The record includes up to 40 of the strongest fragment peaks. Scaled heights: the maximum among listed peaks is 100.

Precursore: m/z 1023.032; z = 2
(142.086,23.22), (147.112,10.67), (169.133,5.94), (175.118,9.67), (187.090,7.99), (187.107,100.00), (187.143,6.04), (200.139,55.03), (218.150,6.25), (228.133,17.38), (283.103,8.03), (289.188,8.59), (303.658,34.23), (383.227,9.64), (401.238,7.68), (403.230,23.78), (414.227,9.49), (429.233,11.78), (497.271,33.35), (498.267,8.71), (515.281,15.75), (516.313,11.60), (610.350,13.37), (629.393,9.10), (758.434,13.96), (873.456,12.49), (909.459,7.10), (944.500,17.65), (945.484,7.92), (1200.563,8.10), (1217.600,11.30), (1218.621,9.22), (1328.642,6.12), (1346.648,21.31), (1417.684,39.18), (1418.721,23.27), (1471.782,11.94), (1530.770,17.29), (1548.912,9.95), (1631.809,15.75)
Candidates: {"NIK(+58.01)TIAEC(+57.02)LADELINAAK": "75%"}
Neutral mass: 2044.049 Da
Assigned peaks: 147.112 y1, 218.150 y2, 289.188 y3, 403.230 y4, 516.313 y5, 629.393 y6, 758.434 y7, 873.456 y8, 944.500 y9, 1217.600 y11, 1346.648 y12, 1417.684 y13, 1530.770 y14, 1631.809 y15, 909.459 y16++, 228.133 b2, 414.227 b3, 515.281 b4, 1200.563 y11-NH3, 1328.642 y12-H2O, 497.271 b4-H2O, 610.350 b5-H2O, 200.139 a2, 383.227 internal-IK(+58.01)T-H2O, 401.238 internal-IK(+58.01)T

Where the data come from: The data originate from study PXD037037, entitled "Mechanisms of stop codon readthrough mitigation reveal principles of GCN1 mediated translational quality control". Species in the dataset: Caenorhabditis elegans and Homo sapiens. Protein digestion was performed with trypsin. Instrument used: Q Exactive HF. Fragmentation used: HCD.